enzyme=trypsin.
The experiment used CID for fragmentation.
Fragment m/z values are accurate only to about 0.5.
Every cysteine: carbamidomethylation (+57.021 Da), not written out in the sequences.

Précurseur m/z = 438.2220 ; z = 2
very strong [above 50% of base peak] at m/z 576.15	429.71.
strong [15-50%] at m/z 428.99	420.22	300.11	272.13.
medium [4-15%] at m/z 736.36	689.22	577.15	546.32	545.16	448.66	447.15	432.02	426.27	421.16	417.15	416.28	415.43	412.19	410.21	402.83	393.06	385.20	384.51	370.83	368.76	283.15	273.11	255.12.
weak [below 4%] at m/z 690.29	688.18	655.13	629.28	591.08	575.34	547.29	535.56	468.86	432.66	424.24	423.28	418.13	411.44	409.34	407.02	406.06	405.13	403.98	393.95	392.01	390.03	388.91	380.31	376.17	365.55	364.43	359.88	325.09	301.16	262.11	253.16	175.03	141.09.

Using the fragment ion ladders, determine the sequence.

The precursor has m/z 438.2220 and charge 2+, which gives a neutral mass of 874.429 Da.

y series, reading in from the C-terminus, initial value water plus a proton (19.018):
y1 175.03: +156.01 = R
y2 262.11: +87.08 = S
y4 447.15: +185.04 = a gap that may be A + N, or G + K/Q (this step gives no order)
y5 576.15: +129.00 = E
y6 689.22: +113.07 = L/I
Delta (MH+ - last y): 186.22 = W

Putting the steps together: WLE<gap 185.04>SR. This is not a full sequence. Read L as L or I.

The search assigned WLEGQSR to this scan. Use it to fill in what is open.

185.04 Da is GQ, whose residues add up to 185.080.
Whole peptide: calculated 874.430 Da, measured 874.429.

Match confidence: 99%
Peaks accounted for:
175.03: y1
262.11: y2
272.13: a2
300.11: b2
447.15: y4
576.15: y5
577.15: y5 iso1
689.22: y6
690.29: y6 iso1